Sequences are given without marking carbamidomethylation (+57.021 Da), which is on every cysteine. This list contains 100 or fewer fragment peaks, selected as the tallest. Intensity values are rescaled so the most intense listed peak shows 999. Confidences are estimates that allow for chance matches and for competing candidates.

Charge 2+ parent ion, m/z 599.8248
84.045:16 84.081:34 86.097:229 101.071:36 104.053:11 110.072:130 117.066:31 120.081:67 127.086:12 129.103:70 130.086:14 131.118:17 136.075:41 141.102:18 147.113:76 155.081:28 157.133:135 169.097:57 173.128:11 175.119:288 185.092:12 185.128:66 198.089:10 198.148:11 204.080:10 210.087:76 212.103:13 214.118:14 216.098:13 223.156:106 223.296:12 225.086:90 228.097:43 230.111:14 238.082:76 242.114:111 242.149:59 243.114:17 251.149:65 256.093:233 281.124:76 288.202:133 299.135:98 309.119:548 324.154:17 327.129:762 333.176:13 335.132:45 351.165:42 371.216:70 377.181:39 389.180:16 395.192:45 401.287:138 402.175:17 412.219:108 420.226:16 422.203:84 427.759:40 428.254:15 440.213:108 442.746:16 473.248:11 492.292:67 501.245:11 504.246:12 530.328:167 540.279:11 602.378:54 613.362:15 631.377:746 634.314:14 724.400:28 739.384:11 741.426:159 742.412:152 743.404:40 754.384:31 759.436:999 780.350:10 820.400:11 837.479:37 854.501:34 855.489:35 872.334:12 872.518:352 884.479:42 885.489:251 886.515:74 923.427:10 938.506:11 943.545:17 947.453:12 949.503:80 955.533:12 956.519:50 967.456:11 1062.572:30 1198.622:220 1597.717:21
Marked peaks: [(84.05, "immonium E-H2O"), (86.10, "immonium L/I"), (101.07, "immonium Q"), (157.13, "AL-CO internal"), (175.12, "y1"), (185.13, "AL internal"), (212.10, "QT-H2O internal"), (228.10, "a3"), (230.11, "QT internal"), (238.08, "b3-H2O"), (242.15, "LQ internal"), (256.09, "b3"), (288.20, "y2"), (299.14, "a4"), (309.12, "b4-H2O"), (327.13, "b4"), (371.22, "y6-H2O++"), (401.29, "y3"), (412.22, "a5"), (422.20, "b5-H2O"), (427.76, "y7-H2O++"), (428.25, "y7-NH3++"), (440.21, "b5"), (530.33, "y4"), (613.36, "y5-H2O"), (631.38, "y5"), (741.43, "y6-H2O"), (742.41, "y6-NH3"), (759.44, "y6"), (780.35, "b8-H2O"), (854.50, "y7-H2O"), (855.49, "y7-NH3"), (872.52, "y7")]
Best match: N(-17.03)GTALQTELIR (0.70)
Precursor neutral mass: 1197.635 Da

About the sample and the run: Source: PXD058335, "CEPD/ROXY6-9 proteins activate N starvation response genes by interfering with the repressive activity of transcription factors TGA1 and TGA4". The sample was prepared from Arabidopsis thaliana. Experimental condition: strain: Col-0; material: root; treatment: biotin 150 µM, 1 h; extract: streptavidin pull-down of biotinylated proteins. Proteolytic enzyme: trypsin. The instrument was Q Exactive HF. Note that fragments of known charge are reported as if singly charged.